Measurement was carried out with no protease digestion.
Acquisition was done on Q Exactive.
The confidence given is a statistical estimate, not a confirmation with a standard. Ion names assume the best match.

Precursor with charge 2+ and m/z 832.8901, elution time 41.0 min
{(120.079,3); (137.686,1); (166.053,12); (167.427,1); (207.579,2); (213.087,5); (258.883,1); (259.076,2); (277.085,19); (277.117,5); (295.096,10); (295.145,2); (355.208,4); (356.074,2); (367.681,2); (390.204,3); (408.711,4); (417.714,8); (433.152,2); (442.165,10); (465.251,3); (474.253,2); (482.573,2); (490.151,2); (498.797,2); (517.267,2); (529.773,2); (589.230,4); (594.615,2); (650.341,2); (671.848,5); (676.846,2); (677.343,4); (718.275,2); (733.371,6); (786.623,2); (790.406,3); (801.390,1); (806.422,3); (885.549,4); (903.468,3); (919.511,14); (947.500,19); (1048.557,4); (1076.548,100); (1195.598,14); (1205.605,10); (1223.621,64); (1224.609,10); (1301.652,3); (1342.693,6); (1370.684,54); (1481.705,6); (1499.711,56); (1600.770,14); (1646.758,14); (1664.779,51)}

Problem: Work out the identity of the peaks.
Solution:
166.05: y1
295.10: y2
442.17: y3
589.23: y4
718.28: y5
355.21: b3
733.37: b7
417.71: b8^2+
947.50: b9
474.25: b9^2+
1076.55: b10
1223.62: b11
1370.68: b12
1499.71: b13
277.09: y2-H2O
408.71: b8-H2O^2+
465.25: b9-H2O^2+
529.77: b10-H2O^2+
1205.61: b11-H2O
676.85: b12-H2O^2+
1481.71: b13-H2O
919.51: a9
1048.56: a10
1342.69: a12
1664.78: p
277.12: int EF
295.15: int FF
390.20: int IEF
120.08: imm F

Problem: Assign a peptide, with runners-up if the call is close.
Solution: TPRPGSHTIEFFEM(+15.99)
Certainty: high

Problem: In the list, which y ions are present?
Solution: y1, y2, y3, y4 and y5.

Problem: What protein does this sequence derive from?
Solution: 5'-AMP-activated protein kinase catalytic subunit alpha-1 (PRKAA1, Q13131), residues 536 to 549.

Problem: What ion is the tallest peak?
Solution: What appears at m/z 1076.548 is b10, namely the first 10 residues (TPRPGSHTIE), charge 1+.

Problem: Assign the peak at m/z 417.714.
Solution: m/z 417.714: b8^2+, the first 8 residues (TPRPGSHT), charge 2+.